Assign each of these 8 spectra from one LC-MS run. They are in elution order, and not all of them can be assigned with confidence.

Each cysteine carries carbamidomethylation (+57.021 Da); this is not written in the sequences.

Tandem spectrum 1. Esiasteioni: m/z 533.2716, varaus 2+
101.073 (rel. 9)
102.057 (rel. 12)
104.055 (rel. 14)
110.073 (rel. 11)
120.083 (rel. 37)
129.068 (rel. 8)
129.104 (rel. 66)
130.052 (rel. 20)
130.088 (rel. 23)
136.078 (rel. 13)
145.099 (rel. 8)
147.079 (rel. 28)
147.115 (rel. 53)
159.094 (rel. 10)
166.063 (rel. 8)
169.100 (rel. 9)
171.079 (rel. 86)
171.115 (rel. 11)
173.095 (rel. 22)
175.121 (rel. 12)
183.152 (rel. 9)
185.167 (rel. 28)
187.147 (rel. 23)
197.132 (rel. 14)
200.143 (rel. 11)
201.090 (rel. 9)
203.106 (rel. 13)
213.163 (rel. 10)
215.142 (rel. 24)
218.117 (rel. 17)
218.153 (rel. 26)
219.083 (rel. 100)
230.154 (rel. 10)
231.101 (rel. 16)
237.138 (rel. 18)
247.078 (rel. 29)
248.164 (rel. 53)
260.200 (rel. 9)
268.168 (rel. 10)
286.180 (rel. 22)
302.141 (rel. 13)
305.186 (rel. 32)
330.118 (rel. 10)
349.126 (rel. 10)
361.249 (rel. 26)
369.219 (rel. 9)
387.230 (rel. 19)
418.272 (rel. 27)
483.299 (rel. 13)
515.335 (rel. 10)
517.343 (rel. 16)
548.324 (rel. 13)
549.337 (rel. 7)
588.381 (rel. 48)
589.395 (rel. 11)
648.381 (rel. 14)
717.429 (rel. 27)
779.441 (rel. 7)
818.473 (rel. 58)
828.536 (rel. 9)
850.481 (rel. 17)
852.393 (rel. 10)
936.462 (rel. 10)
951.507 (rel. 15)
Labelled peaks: 147.115 (y1), 218.153 (y2), 305.186 (y3), 418.272 (y4), 517.343 (y5), 588.381 (y6), 717.429 (y7), 818.473 (y8), 247.078 (b2), 129.104 (y1-H2O), 130.088 (y1-NH3), 200.143 (y2-H2O), 286.180 (y6-NH3²⁺), 330.118 (b3-H2O), 219.083 (a2), 302.141 (internal TEA), 102.057 (immonium E), 104.055 (immonium M)
Assignment: DMTEAVLSAK selected as M+1 (high)
Explained intensity: 44% | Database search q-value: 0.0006 | Precursor neutral mass: 1064.529 Da (M+1 peak) | Order not shown by the fragments: D1-M2

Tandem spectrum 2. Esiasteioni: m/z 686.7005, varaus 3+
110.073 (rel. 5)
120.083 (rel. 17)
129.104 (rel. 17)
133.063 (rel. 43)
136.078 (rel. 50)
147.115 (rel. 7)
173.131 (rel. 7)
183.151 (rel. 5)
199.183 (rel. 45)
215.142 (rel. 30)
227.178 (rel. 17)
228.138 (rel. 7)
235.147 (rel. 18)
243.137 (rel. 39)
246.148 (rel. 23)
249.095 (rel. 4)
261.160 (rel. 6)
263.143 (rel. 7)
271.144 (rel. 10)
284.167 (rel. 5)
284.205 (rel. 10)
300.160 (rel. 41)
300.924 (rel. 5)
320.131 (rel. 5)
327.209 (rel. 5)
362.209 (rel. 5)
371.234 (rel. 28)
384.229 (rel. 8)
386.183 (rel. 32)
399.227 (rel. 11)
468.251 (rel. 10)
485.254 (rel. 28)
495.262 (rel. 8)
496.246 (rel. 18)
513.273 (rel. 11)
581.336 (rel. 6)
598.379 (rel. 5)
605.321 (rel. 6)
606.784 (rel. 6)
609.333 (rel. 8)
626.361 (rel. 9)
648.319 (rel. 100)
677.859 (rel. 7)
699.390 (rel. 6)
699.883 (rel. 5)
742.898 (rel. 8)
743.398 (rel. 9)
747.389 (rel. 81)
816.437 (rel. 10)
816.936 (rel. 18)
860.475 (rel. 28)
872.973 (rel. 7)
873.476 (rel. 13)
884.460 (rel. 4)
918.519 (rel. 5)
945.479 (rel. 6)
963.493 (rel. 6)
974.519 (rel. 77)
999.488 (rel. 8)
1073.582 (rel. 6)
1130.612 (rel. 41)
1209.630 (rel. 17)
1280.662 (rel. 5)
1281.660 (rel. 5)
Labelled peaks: 147.115 (y1), 884.460 (y8), 999.488 (y9), 1209.630 (y11), 605.321 (y11²⁺), 1280.662 (y12), 227.178 (b2), 284.205 (b3), 129.104 (y1-H2O), 963.493 (y18-NH3²⁺), 199.183 (a2), 110.073 (immonium H), 1281.660 (y12 13C)
Assignment: IIGLM(ox)TMAPIDADEATIHK selected as M+2 (low); else IIGLMTM(ox)APIDADEATIHK selected as M+2 (very low)
The peaks do not settle the modification site.
Precursor neutral mass: 2057.080 Da (M+2 peak)

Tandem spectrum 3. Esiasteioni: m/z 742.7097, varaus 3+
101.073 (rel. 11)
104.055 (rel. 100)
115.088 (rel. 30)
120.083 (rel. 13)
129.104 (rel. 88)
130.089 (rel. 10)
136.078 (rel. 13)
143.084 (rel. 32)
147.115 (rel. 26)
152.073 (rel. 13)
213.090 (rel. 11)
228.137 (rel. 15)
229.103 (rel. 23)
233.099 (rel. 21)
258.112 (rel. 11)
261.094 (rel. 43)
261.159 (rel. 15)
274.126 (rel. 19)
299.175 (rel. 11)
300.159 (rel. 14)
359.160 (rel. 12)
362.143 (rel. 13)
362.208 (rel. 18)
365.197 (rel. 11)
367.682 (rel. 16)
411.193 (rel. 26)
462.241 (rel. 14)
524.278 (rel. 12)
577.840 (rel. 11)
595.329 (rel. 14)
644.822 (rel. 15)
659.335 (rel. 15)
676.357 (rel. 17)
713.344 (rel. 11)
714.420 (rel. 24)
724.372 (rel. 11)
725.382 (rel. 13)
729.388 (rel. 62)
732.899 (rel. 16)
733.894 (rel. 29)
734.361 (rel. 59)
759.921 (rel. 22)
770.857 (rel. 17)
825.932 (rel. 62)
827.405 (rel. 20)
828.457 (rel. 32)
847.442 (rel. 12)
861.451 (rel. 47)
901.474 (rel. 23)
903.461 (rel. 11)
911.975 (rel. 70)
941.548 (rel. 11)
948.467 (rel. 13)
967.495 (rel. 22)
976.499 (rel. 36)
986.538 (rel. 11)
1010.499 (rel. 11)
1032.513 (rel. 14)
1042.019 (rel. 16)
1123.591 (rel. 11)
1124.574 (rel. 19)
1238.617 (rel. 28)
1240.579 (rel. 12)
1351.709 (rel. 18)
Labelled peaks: 147.115 (y1), 595.329 (y4), 724.372 (y5), 1124.574 (y9), 1238.617 (y10), 1351.709 (y11), 676.357 (y11²⁺), 732.899 (y12²⁺), 825.932 (y14²⁺), 861.451 (y15²⁺), 911.975 (y16²⁺), 976.499 (y17²⁺), 1042.019 (y18²⁺), 143.084 (b2), 274.126 (b3), 129.104 (y1-H2O), 130.089 (y1-NH3), 903.461 (y16-NH3²⁺), 967.495 (y17-H2O²⁺), 115.088 (a2), 228.137 (internal IN), 233.099 (internal ME-CO), 258.112 (internal AGE), 261.094 (internal ME), 300.159 (internal GEI), 359.160 (internal ETAG), 362.143 (internal MET), 104.055 (immonium M), 136.078 (immonium Y), 725.382 (y5 13C)
Assignment: AAMETAGEIINSAELERYEK selected as M+1 (very high)
Explained intensity: 57% | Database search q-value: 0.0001 | Precursor neutral mass: 2225.107 Da (M+1 peak) | Order not shown by the fragments: G7-E8, S12-L15, R17-E19

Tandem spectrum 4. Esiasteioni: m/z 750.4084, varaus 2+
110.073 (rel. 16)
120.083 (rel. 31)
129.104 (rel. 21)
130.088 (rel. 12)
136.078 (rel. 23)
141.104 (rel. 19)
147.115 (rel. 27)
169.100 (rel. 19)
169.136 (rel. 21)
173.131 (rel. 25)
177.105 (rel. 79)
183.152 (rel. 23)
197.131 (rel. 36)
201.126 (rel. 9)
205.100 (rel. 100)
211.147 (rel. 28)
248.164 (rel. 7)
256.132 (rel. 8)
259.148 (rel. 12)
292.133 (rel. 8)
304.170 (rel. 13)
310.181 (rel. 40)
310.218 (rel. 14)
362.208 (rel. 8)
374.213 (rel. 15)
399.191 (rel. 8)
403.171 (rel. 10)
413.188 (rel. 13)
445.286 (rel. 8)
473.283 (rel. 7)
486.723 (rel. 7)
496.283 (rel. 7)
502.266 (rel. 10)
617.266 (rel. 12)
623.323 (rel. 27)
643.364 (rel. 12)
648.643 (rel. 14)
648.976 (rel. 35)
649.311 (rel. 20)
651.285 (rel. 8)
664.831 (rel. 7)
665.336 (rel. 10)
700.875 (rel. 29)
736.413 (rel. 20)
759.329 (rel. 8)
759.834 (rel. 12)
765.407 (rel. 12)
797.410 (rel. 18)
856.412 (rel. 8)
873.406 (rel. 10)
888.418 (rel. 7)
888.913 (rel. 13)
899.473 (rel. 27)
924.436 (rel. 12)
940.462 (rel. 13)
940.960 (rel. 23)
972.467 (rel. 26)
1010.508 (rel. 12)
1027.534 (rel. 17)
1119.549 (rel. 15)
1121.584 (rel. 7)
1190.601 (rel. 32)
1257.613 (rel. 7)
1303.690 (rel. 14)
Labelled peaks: 147.115 (y1), 248.164 (y2), 362.208 (y3), 623.323 (y6), 736.413 (y7), 899.473 (y8), 1027.534 (y9), 1190.601 (y10), 1303.690 (y11), 700.875 (y12²⁺), 197.131 (b2), 310.218 (b3), 473.283 (b4), 129.104 (y1-H2O), 130.088 (y1-NH3), 1010.508 (y9-NH3), 1121.584 (b10-NH3), 169.136 (a2), 445.286 (a4), 374.213 (internal PLY), 665.336 (internal PLYQY), 120.083 (immonium F), 136.078 (immonium Y)
Assignment: VPLYQYLGGFNTK (very high)
Precursor error: +13.5 ppm | Explained intensity: 36% | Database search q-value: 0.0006 | Precursor neutral mass: 1498.802 Da | Order not shown by the fragments: G8-F10

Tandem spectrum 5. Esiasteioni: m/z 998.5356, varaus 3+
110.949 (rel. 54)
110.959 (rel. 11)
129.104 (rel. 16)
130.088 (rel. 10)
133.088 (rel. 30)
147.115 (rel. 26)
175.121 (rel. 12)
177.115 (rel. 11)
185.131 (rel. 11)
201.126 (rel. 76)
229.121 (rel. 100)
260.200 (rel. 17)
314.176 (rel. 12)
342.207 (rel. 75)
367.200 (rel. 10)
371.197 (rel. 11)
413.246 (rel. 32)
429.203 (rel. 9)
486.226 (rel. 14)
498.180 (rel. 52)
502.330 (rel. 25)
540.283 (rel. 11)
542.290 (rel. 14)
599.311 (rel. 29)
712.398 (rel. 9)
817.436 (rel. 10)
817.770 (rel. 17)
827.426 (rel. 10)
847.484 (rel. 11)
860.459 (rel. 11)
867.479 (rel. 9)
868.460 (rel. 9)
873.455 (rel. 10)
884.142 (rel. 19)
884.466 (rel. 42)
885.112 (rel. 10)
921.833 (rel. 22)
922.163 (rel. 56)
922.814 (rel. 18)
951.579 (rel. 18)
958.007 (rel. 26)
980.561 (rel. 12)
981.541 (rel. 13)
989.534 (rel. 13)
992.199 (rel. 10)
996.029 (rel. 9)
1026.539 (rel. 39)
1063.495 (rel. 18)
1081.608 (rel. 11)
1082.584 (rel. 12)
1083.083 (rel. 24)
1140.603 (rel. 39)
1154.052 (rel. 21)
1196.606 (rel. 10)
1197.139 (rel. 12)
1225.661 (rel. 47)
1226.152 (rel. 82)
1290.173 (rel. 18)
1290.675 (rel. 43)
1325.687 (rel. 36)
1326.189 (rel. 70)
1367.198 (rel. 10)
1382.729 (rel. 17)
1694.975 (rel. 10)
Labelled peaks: 147.115 (y1), 260.200 (y2), 502.330 (y4), 958.007 (y18²⁺), 1026.539 (y19²⁺), 1083.083 (y20²⁺), 1140.603 (y21²⁺), 1197.139 (y22²⁺), 1225.661 (y23²⁺), 1290.173 (y24²⁺), 1325.687 (y25²⁺), 229.121 (b2), 342.207 (b3), 413.246 (b4), 542.290 (b5), 599.311 (b6), 712.398 (b7), 827.426 (b8), 129.104 (y1-H2O), 130.088 (y1-NH3), 873.455 (b18-H2O²⁺), 201.126 (a2), 185.131 (internal IA), 314.176 (internal IAE), 371.197 (internal IAEG), 1226.152 (y23²⁺ 13C), 1290.675 (y24²⁺ 13C), 1326.189 (y25²⁺ 13C)
Assignment: DIIAEGIDIHGLAASTADRNNQVDELLK selected as M+2 (high)
Explained intensity: 59% | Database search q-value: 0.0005 | Precursor neutral mass: 2992.585 Da (M+2 peak) | Order not shown by the fragments: D1-I2, G11-D24, E25-L26

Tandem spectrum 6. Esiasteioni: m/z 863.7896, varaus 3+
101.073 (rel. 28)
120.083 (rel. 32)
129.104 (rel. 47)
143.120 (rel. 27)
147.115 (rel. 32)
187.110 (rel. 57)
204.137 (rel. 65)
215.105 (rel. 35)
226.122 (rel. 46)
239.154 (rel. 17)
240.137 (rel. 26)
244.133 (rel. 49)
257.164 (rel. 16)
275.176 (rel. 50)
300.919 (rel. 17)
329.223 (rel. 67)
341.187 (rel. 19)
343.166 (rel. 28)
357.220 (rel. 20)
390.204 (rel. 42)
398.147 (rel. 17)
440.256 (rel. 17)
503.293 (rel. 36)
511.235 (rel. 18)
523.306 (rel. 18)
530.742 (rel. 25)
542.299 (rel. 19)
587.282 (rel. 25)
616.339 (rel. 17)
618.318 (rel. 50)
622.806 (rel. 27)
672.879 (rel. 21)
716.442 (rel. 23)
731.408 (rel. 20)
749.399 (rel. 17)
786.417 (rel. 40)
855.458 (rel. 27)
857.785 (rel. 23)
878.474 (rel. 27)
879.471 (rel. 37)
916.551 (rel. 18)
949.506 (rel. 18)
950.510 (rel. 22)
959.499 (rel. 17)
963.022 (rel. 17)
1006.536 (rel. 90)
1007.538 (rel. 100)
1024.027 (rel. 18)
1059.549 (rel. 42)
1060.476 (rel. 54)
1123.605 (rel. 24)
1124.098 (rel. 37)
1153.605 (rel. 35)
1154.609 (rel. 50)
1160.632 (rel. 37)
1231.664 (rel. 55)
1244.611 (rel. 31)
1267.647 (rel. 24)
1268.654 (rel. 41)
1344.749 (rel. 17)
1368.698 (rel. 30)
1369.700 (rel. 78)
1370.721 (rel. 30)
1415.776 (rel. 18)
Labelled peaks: 147.115 (y1), 204.137 (y2), 275.176 (y3), 716.442 (y7), 916.551 (y9), 523.306 (y10²⁺), 1160.632 (y11), 1231.664 (y12), 616.339 (y12²⁺), 1344.749 (y13), 672.879 (y13²⁺), 1415.776 (y14), 959.499 (y18²⁺), 1024.027 (y19²⁺), 1059.549 (y20²⁺), 1123.605 (y21²⁺), 749.399 (y21³⁺), 215.105 (b2), 343.166 (b3), 542.299 (b5), 1060.476 (b9), 530.742 (b9²⁺), 587.282 (b10²⁺), 1244.611 (b11), 622.806 (b11²⁺), 129.104 (y1-H2O), 257.164 (y3-H2O), 950.510 (y18-H2O²⁺), 187.110 (a2), 857.785 (p-NH3³⁺), 329.223 (internal TVK), 357.220 (internal VKE), 101.073 (immonium Q), 1124.098 (y21²⁺ 13C)
Assignment: DVQKAEMEEIALADETVKEAIAGK selected as M+1 (very high)
Explained intensity: 49% | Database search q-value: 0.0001 | Precursor neutral mass: 2588.347 Da (M+1 peak) | Order not shown by the fragments: D1-V2, M7-E9, T16-V17, K18-I21

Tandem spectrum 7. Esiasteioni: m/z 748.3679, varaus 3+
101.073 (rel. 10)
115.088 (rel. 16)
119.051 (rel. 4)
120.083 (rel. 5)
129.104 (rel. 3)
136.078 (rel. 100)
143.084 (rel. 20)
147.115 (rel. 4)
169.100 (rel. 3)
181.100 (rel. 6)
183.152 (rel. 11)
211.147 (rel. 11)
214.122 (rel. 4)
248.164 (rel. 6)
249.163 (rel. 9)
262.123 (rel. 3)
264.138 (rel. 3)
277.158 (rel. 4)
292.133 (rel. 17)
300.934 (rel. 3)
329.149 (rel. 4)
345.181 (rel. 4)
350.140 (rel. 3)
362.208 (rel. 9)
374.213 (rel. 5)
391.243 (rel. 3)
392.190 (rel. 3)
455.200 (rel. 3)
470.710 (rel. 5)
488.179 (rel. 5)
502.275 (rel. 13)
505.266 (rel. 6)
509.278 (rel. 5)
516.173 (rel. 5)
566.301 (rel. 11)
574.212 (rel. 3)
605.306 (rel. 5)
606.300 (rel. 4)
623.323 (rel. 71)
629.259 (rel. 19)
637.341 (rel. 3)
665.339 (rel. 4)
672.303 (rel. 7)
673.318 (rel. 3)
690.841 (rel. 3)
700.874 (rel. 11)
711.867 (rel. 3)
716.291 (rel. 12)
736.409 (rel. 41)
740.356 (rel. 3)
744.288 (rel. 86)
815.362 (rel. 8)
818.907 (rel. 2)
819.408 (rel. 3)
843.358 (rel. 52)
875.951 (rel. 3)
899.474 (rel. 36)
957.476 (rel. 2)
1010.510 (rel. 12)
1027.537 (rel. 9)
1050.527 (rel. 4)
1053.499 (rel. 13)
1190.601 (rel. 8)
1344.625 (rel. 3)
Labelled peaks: 147.115 (y1), 248.164 (y2), 362.208 (y3), 509.278 (y4), 566.301 (y5), 623.323 (y6), 736.409 (y7), 899.474 (y8), 1027.537 (y9), 1190.601 (y10), 700.874 (y12²⁺), 143.084 (b2), 214.122 (b3), 516.173 (b5), 629.259 (b6), 744.288 (b7), 843.358 (b8), 1053.499 (b10), 1344.625 (b12), 129.104 (y1-H2O), 345.181 (y3-NH3), 606.300 (y6-NH3), 1010.510 (y9-NH3), 505.266 (y9-H2O²⁺), 115.088 (a2), 488.179 (a5), 716.291 (a7), 815.362 (a8), 183.152 (internal PL-CO), 211.147 (internal PL), 249.163 (internal YL-CO), 262.123 (internal FN), 264.138 (internal YQ-CO), 277.158 (internal YL), 292.133 (internal YQ), 374.213 (internal PLY), 392.190 (internal YLD), 455.200 (internal YQY), 502.275 (internal PLYQ), 665.339 (internal PLYQY), 101.073 (immonium Q), 120.083 (immonium F), 136.078 (immonium Y)
Assignment: AAADYLDVPLYQYLGGFNTK and an aluminium ion in place of three protons (+23.958 Da), position not fixed by the fragments (high)
Precursor neutral mass: 2242.082 Da

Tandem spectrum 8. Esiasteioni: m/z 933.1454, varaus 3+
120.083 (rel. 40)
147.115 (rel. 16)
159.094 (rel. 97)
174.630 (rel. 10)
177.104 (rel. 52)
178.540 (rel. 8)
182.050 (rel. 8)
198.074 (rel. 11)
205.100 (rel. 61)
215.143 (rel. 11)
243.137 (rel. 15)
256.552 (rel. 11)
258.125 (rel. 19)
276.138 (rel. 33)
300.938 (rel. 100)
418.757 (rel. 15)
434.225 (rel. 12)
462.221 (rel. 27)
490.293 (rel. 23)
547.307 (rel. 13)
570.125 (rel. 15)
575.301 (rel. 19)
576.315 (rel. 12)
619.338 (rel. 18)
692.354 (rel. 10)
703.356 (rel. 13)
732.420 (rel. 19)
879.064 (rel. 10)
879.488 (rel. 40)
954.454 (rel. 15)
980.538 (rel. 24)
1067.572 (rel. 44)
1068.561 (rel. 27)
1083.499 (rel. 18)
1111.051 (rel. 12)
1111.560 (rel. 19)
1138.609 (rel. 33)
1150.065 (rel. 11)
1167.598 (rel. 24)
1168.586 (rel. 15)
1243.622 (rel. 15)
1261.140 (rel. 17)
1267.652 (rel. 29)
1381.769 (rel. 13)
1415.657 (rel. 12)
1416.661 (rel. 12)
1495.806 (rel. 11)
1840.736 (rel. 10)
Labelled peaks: 147.115 (y1), 490.293 (y4), 619.338 (y5), 732.420 (y6), 879.488 (y7), 980.538 (y8), 1067.572 (y9), 1138.609 (y10), 1267.652 (y11), 1111.051 (y20²⁺), 1167.598 (y21²⁺), 205.100 (b2), 276.138 (b3), 462.221 (b4), 575.301 (b5), 1415.657 (b13), 258.125 (b3-H2O), 177.104 (a2), 434.225 (a4), 547.307 (a5), 243.137 (internal LE), 120.083 (immonium F), 159.094 (immonium W), 1111.560 (y20²⁺ 13C), 1416.661 (b13 13C)
Assignment: GFAWLDTGTHESLLEASTFIETIEK selected as M+2 (very high)
Explained intensity: 65% | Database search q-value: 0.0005 | Precursor neutral mass: 2796.414 Da (M+2 peak) | Order not shown by the fragments: G1-F2, D6-L13, T22-E24

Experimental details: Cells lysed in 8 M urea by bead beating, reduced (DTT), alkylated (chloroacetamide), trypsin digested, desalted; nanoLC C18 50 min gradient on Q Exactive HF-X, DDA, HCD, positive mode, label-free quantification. Experimental condition: material: bacterial cells; medium: meat simulation medium; time: exponential growth phase. Enzyme: trypsin. The fragmentation method was HCD, and the measurements were made on Q Exactive HF-X.